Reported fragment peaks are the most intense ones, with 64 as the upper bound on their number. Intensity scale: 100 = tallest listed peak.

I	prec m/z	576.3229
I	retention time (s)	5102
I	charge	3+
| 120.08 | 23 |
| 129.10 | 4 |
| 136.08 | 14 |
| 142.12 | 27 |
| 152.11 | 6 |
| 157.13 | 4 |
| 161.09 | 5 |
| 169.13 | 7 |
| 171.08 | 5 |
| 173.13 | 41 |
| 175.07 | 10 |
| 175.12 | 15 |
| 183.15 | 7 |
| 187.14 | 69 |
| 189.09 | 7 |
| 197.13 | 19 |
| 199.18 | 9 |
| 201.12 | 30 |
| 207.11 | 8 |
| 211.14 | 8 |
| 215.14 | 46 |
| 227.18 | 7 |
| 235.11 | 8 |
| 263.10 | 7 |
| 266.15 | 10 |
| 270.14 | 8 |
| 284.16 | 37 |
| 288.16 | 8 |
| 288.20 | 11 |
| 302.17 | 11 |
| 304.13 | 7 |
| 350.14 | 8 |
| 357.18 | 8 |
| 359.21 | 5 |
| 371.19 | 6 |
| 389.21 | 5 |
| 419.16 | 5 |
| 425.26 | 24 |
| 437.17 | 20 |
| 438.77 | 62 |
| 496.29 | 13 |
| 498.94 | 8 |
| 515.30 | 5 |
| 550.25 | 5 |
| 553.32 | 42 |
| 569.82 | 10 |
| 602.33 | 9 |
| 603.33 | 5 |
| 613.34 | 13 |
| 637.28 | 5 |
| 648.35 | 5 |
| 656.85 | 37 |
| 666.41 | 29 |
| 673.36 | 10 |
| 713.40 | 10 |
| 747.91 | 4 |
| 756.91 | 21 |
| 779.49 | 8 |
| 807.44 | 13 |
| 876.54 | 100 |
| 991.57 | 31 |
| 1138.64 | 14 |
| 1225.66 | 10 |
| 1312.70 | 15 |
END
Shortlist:
1) ITSLSSFDPLIQHLR: 0.99
Modified residues: none | Chemical formula: C78H127N21O23 | Calculated monoisotopic mass: 1725.9414 Da | Precursor error: +3.2 ppm | Intensity explained: 85% | Cleavages seen: 14 of 14 | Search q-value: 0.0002 | Species: Pristionchus pacificus
Marked peaks:
m/z 175.12: y1
m/z 288.20: y2
m/z 425.26: y3
m/z 553.32: y4
m/z 666.41: y5
m/z 779.49: y6
m/z 876.54: y7
m/z 438.77: y7^2
m/z 991.57: y8
m/z 496.29: y8^2
m/z 1138.64: y9
m/z 569.82: y9^2
m/z 1225.66: y10
m/z 613.34: y10^2
m/z 1312.70: y11
m/z 656.85: y11^2
m/z 713.40: y12^2
m/z 756.91: y13^2
m/z 807.44: y14^2
m/z 215.14: b2
m/z 302.17: b3
m/z 747.91: y13-18^2
m/z 197.13: b2-18
m/z 284.16: b3-18
m/z 187.14: a2
m/z 161.09: int(TS-28)
m/z 171.08: int(TS-18)
m/z 173.13: int(SL-28)
m/z 175.07: int(SS)
m/z 183.15: int(PL-28)
m/z 189.09: int(TS)
m/z 199.18: int(LI-28)
m/z 201.12: int(SL)
m/z 207.11: int(SF-28)
m/z 211.14: int(PL)
m/z 227.18: int(LI)
m/z 235.11: int(SF)
m/z 263.10: int(FD)
m/z 270.14: int(SLS-18)
m/z 288.16: int(SLS)
m/z 350.14: int(SFD)
m/z 389.21: int(TSLS)
m/z 437.17: int(SSFD)
m/z 120.08: immonium F

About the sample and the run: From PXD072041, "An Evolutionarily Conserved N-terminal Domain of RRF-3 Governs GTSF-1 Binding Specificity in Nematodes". The study covers Caenorhabditis briggsae and Pristionchus pacificus. The sample: material: whole animals (gravid adults); genotype: wild type; treatment: IgG control (rabbit IgG); time: adult; extract: immunoprecipitation. Protease used: trypsin. Fragmentation: HCD; instrument: Q Exactive Plus.